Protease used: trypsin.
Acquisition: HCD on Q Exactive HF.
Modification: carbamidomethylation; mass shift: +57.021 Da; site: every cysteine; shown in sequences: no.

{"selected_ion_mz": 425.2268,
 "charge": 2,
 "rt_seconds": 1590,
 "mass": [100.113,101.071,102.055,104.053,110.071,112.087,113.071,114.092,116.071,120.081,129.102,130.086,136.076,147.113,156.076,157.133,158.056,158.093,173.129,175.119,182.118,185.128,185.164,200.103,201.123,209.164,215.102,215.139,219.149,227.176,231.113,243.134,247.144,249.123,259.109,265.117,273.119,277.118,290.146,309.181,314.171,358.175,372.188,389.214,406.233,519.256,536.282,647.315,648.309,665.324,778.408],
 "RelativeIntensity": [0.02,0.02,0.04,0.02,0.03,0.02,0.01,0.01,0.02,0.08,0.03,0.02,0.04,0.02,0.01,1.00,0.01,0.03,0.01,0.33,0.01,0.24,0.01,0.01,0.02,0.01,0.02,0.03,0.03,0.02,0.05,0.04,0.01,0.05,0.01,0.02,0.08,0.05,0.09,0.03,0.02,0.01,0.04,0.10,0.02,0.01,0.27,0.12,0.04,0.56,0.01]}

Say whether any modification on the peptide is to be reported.
No modification to report.

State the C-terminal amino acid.
It is arginine (R).

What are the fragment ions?
y1 at 175.119 | y2 at 290.146 | y3 at 389.214 | y4 at 536.282 | y5 at 665.324 | y6 at 778.408 | b2 at 185.128 | b3 at 314.171 | y1-NH3 at 158.093 | y2-NH3 at 273.119 | y3-NH3 at 372.188 | y4-NH3 at 519.256 | y5-H2O at 647.315 | a2 at 157.133 | int(VD) at 215.102 | int(IE-CO) at 215.139 | int(FV-CO) at 219.149 | int(IE) at 243.134 | int(FV) at 247.144 | int(EF-CO) at 249.123 | int(EF-H2O) at 259.109 | int(EF) at 277.118 | imm. E at 102.055 | imm. R-NH3 at 112.087 | imm. F at 120.081

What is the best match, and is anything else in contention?
AIEFVDR
Conf.: very high, 99%

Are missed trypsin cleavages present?
Zero.

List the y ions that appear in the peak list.
y1, y2, y3, y4, y5 and y6.